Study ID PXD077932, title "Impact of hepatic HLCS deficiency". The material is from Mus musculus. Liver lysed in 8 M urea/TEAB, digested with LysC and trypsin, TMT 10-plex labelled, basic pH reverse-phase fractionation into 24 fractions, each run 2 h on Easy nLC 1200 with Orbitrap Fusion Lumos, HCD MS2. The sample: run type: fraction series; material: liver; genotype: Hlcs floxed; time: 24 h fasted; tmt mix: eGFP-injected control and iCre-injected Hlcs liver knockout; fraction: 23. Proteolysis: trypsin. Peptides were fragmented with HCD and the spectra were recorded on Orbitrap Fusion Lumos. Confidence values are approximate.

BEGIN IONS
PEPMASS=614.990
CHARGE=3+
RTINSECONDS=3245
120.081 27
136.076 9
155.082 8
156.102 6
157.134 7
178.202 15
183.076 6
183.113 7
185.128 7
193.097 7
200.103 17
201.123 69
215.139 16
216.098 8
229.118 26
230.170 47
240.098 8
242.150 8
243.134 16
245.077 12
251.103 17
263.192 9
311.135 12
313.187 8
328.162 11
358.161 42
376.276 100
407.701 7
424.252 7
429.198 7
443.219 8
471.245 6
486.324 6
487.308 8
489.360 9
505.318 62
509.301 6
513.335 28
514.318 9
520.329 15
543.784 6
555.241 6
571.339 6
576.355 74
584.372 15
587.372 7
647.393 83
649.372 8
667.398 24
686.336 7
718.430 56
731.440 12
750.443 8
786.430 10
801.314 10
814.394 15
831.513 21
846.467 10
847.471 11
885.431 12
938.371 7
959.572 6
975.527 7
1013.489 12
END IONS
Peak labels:
y1 376.276
y2 513.335
y3 584.372
y4 731.440
y5 846.467
b2 229.118
b3 358.161
b4 429.198
a2 201.123
internal ALQ 313.187
internal QAQ 328.162
imm F 120.081
tag ion 230.170
y5 isotope 847.471
Peptide: DLEALQAQQDFAHK(tmt) (very high)
Mods: a TMT 6/10/11-plex tag on K14
Chemical formula: C78[13C]4H128N21[15N]O26
Theoretical neutral mass: 1841.9475 Da
Cleavages seen: 8 of 13
Taxon: Mus musculus
Observed mass: 1841.948 Da